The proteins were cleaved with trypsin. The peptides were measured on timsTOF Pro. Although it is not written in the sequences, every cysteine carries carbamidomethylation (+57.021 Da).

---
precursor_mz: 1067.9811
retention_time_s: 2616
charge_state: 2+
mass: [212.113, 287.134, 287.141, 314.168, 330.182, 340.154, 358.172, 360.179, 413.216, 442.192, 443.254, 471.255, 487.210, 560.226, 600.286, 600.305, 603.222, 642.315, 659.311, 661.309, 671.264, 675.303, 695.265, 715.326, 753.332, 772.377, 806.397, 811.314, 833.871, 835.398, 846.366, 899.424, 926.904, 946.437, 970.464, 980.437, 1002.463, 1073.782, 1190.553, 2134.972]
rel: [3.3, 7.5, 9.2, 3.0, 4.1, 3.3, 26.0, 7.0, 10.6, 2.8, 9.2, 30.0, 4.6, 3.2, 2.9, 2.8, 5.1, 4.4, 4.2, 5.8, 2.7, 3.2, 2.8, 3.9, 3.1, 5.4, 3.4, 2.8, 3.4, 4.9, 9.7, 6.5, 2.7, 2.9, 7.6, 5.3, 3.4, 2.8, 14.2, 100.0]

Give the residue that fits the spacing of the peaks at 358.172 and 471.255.
Taking the difference yields 113.083, in agreement with leucine or isoleucine (L/I), residue mass 113.084.

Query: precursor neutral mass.
Computed: 2133.948 Da. Method: (m/z − 1.00728) × 2.

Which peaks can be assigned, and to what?
287.134 is b3; 358.172 is b4; 413.216 is y3; 471.255 is b5; 600.305 is b6; 642.315 is y5; 715.326 is b7; 846.366 is b8; 899.424 is y7; 970.464 is y8; 980.437 is y17-NH3^2+; 1002.463 is b10; 1190.553 is y10; 2134.972 is precursor

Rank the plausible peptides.
SAQAIEDMVGYAQETQHEK
Match probability: 99%
Also possible: none

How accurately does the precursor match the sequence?
The m/z should be 1067.9891 in theory, so the error is -7.5 ppm.

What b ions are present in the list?
b3, b4, b5, b6, b7, b8 and b10.

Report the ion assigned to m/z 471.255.
m/z: 471.255 | Ion: b5 | Description: the first 5 residues (SAQAI), charge 1+